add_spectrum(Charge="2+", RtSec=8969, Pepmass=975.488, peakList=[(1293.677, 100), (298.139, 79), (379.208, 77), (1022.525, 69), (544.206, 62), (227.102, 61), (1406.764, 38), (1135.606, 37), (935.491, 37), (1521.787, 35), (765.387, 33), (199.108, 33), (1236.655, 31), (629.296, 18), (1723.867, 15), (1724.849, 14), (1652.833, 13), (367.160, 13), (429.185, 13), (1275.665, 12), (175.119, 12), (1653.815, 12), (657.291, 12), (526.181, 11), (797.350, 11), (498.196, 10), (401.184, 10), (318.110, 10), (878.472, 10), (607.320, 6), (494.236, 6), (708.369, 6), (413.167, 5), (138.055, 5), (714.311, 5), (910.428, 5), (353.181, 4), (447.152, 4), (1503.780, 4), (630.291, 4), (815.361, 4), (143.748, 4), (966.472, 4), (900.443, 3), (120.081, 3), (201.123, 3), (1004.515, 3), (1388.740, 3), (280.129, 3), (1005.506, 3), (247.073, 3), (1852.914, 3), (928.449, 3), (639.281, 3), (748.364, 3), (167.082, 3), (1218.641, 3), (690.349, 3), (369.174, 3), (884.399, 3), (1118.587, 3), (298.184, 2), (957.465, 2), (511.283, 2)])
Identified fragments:
mz,ion
175.119,y1 +R
379.208,y3 +GF
494.236,y4 +D
607.320,y5 +L
708.369,y6 +T
765.387,y7 +G
878.472,y8 +I
935.491,y9 +G
1022.525,y10 +S
1135.606,y11 +L
1236.655,y12 +T
1293.677,y13 +G
1406.764,y14 +L
1521.787,y15 +D
1652.833,y16 +M
1723.867,y17 +A
1852.914,y18 +E
227.102,b2 +PE
298.139,b3 +A
429.185,b4 +M
544.206,b5 +D
657.291,b6 +L
714.311,b7 +G
815.361,b8 +T
928.449,b9 +L
690.349,y6-H2O
748.364,y7-NH3
1004.515,y10-H2O
1005.506,y10-NH3
1118.587,y11-NH3
1218.641,y12-H2O
1275.665,y13-H2O
1388.740,y14-H2O
1503.780,y15-H2O
280.129,b3-H2O
639.281,b6-H2O
797.350,b8-H2O
910.428,b9-H2O
199.108,a2
401.184,a4
629.296,a6
900.443,a9
966.472,parent-H2O 2+
201.123,int LS
247.073,int MD
318.110,int AMD
447.152,int EAMD
120.081,immonium F
Top hit: PEAMDLGTLSGIGTLDGFR (confidence 99%)
Elemental formula: C84H136N22O29S; Share of listed intensity explained: 90%; Bond coverage: 17 of 18; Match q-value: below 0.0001; Source protein: Fibrinogen alpha chain (FGA, P02671); Residues: 492-510; Organism: Homo sapiens; Measured neutral mass: 1948.961 Da; Specificity: one end was not made by the enzyme

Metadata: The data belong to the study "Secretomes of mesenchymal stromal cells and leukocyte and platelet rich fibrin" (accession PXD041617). The analysed material came from Homo sapiens. Conditions of this sample: material: L-PRF conditioned medium; extract: conditioned medium, 3 kDa ultrafiltration. Digestion enzyme: trypsin. Fragmentation by HCD; spectra measured on LTQ Orbitrap Elite.